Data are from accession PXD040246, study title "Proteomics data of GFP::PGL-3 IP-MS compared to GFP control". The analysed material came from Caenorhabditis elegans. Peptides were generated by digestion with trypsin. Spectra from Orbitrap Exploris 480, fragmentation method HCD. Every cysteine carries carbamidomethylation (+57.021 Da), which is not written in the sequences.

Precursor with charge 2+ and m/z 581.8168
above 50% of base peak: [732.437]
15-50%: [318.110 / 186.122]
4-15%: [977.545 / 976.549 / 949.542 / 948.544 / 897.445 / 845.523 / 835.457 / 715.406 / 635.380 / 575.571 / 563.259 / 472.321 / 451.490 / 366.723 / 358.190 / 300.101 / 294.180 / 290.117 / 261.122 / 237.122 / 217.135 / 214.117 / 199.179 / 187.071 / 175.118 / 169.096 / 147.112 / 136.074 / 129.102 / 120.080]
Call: EGMLPYILAR
Assignment confidence: firm, 99%
Other candidates: none
Modified residues: none
Precursor error: -2.2 ppm
Share of listed intensity explained: 57%
Backbone bonds with an ion: 6 of 9
From protein: Arf-GAP domain-containing protein (git-1, Q19467)
Protein's organism: Caenorhabditis elegans
Measured neutral mass: 1161.619 Da
Assigned peaks: 175.118: y1, 472.321: y4, 635.380: y5, 732.437: y6, 366.723: y6(2+), 845.523: y7, 976.549: y8, 187.071: b2, 318.110: b3, 715.406: y6-NH3, 300.101: b3-H2O, 290.117: a3, 261.122: internal PY, 136.074: imm Y, 977.545: y8 isotope